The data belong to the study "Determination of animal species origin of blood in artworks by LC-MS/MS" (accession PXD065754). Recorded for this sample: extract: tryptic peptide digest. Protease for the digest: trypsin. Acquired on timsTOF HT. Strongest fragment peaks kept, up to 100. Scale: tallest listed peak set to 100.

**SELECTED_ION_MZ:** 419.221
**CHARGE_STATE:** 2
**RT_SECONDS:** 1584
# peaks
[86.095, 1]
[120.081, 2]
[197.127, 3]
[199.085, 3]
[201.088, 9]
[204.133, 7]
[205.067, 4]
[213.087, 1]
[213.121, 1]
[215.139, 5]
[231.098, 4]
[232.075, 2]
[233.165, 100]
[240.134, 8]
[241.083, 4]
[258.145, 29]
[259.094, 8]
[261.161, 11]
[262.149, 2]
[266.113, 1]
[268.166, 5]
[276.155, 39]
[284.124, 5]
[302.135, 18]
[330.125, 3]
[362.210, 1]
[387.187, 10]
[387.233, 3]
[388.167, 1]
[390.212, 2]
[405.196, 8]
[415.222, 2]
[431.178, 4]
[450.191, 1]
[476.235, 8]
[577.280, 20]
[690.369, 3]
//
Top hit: FLTAEEK
Conf.: 98%
Alternatives: none found
Monoisotopic mass: 836.4280 Da
Share of listed intensity explained: 87%
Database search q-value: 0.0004
Measured neutral mass: 836.427 Da
Residues the ladder does not order: E6-K7
Annotation:
* 86.095 = imm. L/I
* 120.081 = imm. F
* 197.127 = internal-LT-H2O
* 201.088 = internal-AE
* 215.139 = internal-LT
* 231.098 = internal-EE-CO
* 233.165 = a2
* 241.083 = internal-EE-H2O
* 258.145 = y2-H2O
* 259.094 = internal-EE
* 261.161 = b2
* 276.155 = y2
* 284.124 = internal-TAE-H2O
* 302.135 = internal-TAE
* 362.210 = b3
* 387.187 = y3-H2O
* 388.167 = y3-NH3
* 405.196 = y3
* 415.222 = internal-LTAE
* 431.178 = internal-TAEE
* 476.235 = y4
* 577.280 = y5
* 690.369 = y6